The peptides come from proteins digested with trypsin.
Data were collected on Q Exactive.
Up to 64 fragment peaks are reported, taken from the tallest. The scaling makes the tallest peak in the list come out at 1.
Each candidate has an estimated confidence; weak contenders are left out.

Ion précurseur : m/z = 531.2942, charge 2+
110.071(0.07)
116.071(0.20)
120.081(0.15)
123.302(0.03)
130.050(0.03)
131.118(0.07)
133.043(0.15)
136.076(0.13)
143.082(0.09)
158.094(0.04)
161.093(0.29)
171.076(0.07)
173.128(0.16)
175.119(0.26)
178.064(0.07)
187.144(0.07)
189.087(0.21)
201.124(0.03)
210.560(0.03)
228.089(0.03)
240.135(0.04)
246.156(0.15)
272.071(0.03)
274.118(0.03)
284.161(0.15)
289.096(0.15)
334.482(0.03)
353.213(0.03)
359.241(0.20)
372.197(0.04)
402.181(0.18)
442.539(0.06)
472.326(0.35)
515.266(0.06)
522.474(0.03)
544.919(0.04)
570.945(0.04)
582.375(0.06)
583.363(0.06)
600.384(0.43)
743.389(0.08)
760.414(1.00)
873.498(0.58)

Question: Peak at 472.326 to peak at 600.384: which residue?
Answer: The residue mass of glutamine (Q) is 128.059, which matches the gap of 128.058.

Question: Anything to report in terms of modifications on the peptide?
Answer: Yes, this peptide has carbamidomethylation on C4.

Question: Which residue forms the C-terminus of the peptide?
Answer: It is arginine (R).

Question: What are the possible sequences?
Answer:
1. TSLC[Carbamidomethyl]QLIAR | 0.99

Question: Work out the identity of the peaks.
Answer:
760.414 y6
873.498 y7
600.384 y5
472.326 y4
161.093 a2
175.119 y1
189.087 b2
359.241 y3
402.181 internal LC[Carbamidomethyl]Q
173.128 internal SL-CO
246.156 y2
284.161 b3-H2O
289.096 internal C[Carbamidomethyl]Q
133.043 Imm-C(cam)
743.389 y6-NH3
171.076 b2-H2O
583.363 y5-NH3
515.266 internal LC[Carbamidomethyl]QL
372.197 y6-NH3++
158.094 y1-NH3
201.124 internal SL

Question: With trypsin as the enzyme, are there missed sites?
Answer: None were missed.

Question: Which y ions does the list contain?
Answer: y1, y2, y3, y4, y5, y6 and y7.